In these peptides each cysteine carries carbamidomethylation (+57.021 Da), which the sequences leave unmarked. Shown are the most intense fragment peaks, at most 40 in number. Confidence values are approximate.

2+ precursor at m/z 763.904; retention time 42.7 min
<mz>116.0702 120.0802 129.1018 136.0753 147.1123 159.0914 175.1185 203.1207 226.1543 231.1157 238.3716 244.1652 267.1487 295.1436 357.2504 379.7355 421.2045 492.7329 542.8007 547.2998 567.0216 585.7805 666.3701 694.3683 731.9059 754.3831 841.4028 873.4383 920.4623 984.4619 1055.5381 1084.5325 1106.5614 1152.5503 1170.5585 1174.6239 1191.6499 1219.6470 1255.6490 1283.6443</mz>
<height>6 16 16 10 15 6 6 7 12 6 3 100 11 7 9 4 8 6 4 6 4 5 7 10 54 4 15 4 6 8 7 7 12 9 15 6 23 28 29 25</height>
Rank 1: RYNLFM[Oxidation]E[Methyl]VSLPK - 90%
Elemental formula: C70H111N17O19S | Monoisotopic mass: 1525.7963 Da | Matched intensity: 78% | Cleavages seen: 7 of 11 | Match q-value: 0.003 | Protein: Uncharacterized protein (D2S45_08485, A0A3R8HI37) | Location: 109-120 | Organism: Prevotella intermedia | Order not shown by the fragments: R1-L4, V8-S9
Peak labels:
147.1123 y(1) +K
244.1652 y(2) +P
357.2504 y(3) +L
547.2998 b(4)
694.3683 b(5) +F
841.4028 b(6) +M[Oxidation]
421.2045 b(6)(2+)
984.4619 b(7) +E[Methyl]
492.7329 b(7)(2+)
1170.5585 b(9) +VS
585.7805 b(9)(2+)
1283.6443 b(10) +L
129.1018 y(1)-H2O
226.1543 y(2)-H2O
920.4623 b(7)-CH4SO
1106.5614 b(9)-CH4SO
1152.5503 b(9)-H2O
1219.6470 b(10)-CH4SO
666.3701 a(5)
1255.6490 a(10)
731.9059 p-CH4SO(2+)
120.0802 immonium F
136.0753 immonium Y

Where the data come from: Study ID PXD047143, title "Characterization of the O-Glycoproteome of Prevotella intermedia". The sample was sourced from Prevotella intermedia ATCC 25611 = DSM 20706. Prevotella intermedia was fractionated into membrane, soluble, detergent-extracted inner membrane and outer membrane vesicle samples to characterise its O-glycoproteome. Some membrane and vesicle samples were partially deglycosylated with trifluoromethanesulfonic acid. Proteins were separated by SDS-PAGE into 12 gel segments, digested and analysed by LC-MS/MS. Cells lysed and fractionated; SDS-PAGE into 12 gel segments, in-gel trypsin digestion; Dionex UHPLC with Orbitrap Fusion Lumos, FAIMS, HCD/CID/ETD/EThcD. Experimental condition: strain: ATCC 25611. Digestion protease: trypsin. What were the spectra measured on? Orbitrap Fusion Lumos.